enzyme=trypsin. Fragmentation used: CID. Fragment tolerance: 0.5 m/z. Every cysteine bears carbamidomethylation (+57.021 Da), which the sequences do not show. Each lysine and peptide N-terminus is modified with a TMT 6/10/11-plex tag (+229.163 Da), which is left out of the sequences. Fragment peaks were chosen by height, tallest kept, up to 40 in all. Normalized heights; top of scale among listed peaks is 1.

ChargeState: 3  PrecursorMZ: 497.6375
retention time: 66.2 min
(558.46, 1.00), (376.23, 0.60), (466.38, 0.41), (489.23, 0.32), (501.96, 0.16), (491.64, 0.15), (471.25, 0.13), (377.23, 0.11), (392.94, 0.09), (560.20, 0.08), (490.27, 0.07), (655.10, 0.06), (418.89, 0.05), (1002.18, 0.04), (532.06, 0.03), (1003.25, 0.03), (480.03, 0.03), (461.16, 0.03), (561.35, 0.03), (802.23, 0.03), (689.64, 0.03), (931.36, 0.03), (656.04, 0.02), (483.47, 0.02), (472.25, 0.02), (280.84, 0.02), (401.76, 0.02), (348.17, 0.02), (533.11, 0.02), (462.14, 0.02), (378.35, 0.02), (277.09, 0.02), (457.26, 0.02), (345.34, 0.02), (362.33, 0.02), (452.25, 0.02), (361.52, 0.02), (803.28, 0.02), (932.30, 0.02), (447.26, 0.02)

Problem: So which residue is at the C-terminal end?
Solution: Lysine (K).

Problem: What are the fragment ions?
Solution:
ion	m/z
y1	376.23
y2	489.23
y3	560.20
y3 2+	280.84
y5 2+	418.89
b4	655.10
b5	802.23
b5 2+	401.76
b6	931.36
b6 2+	466.38
b8 2+	558.46
b5-H2O 2+	392.94
b2 or y2-H2O	471.25
b7 2+ or y7-H2O 2+	501.96
precursor-H2O 3+	491.64
y1 isotope	377.23
y2 isotope	490.27
y3 isotope	561.35
b4 isotope	656.04
b5 isotope	803.28
b6 isotope	932.30

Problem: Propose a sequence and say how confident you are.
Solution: LQPSFEALK
Assignment confidence: high, 99%
Alternatives: none close

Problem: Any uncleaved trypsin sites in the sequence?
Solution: Zero.